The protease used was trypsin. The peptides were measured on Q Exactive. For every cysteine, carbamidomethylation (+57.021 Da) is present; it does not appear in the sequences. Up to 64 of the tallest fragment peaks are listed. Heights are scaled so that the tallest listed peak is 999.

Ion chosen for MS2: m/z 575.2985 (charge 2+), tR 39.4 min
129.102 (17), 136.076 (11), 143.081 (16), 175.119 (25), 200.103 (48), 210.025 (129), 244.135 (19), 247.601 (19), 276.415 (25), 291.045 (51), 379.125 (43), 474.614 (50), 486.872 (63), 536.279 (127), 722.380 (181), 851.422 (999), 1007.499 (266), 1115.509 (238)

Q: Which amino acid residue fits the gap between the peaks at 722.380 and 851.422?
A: Measured gap 129.042 versus residue mass 129.043: a match to glutamate (E).

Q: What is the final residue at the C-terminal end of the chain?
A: R (arginine).

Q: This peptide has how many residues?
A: A total of 11 residues.

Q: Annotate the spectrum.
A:
y7: 851.422
y9: 1007.499
y6: 722.380
y4: 536.279
b3: 200.103
y1: 175.119
b2: 143.081

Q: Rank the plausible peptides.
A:
- AAGVESVVFDR | high, 99%

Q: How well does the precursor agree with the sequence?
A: Using the theoretical m/z of 575.2986, one obtains an error of -0.1 ppm.

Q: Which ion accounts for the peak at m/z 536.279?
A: For m/z 536.279, the assignment is y4: the last 4 residues (VFDR), charge 1+.